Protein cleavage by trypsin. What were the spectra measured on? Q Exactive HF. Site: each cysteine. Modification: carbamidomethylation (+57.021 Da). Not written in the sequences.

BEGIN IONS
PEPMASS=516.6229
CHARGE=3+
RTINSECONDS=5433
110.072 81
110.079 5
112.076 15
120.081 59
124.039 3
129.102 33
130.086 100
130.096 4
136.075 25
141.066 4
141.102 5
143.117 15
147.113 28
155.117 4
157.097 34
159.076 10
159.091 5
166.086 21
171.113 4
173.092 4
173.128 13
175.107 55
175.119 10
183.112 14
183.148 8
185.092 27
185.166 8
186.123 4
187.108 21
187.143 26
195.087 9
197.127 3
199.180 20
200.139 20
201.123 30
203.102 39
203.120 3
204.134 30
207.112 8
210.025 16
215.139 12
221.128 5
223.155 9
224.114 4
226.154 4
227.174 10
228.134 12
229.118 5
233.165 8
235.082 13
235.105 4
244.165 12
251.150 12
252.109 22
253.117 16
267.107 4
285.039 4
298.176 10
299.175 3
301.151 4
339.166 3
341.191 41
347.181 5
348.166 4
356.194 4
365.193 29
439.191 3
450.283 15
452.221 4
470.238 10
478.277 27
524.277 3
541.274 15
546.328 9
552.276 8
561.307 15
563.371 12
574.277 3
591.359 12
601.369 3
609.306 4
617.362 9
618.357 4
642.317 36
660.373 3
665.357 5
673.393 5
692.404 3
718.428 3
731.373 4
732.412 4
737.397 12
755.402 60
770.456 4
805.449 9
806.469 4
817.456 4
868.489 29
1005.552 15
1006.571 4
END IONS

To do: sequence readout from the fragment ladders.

In neutral form, the 3+ precursor at m/z 516.6229 has a mass of 1546.847 Da.

y series, read from the C-terminus, starting from water plus a proton (19.018):
y1 147.113: +128.095 = K
y2 204.134: +57.021 = G
y3 341.191: +137.057 = H
y4 470.238: +129.047 = E
y5 541.274: +71.036 = A
y6 642.317: +101.043 = T
y7 755.402: +113.085 = L/I
y8 868.489: +113.087 = L/I
y9 1005.552: +137.063 = H
How far from the last y ion to MH+? 542.30 = a gap (residues unknown)

Sequence with mass gaps: (542.30 Da)HLLTAEHGK. Any L could be I.

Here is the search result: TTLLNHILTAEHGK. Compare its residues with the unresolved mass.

The gap of 542.30 is TTLLN, calculated 542.306.
The peptide's calculated mass is 1546.847 Da.

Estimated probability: 0.99
Labelled peaks: 147.113 is y(1) +K; 204.134 is y(2) +G; 341.191 is y(3) +H; 470.238 is y(4) +E; 541.274 is y(5) +A; 642.317 is y(6) +T; 755.402 is y(7) +L; 868.489 is y(8) +I; 1005.552 is y(9) +H; 673.393 is y(12)²⁺ +LLN; 203.102 is b(2) +TT; 129.102 is y(1)-H2O; 130.086 is y(1)-NH3; 186.123 is y(2)-H2O; 187.108 is y(2)-NH3; 452.221 is y(4)-H2O; 737.397 is y(7)-H2O; 185.092 is b(2)-H2O; 298.176 is b(3)-H2O; 175.107 is a(2); 173.092 is int. TA; 187.143 is int. TL-CO; 195.087 is int. HG; 197.127 is int. TL-H2O; 199.180 is int. LL-CO; 200.139 is int. LN-CO; 215.139 is int. TL; 223.155 is int. HI-CO; 224.114 is int. NH-CO; 227.174 is int. LL; 228.134 is int. LN; 251.150 is int. HI; 252.109 is int. NH; 267.107 is int. EH; 365.193 is int. LNH; 439.191 is int. TAEH; 478.277 is int. LLNH; 110.072 is imm(H)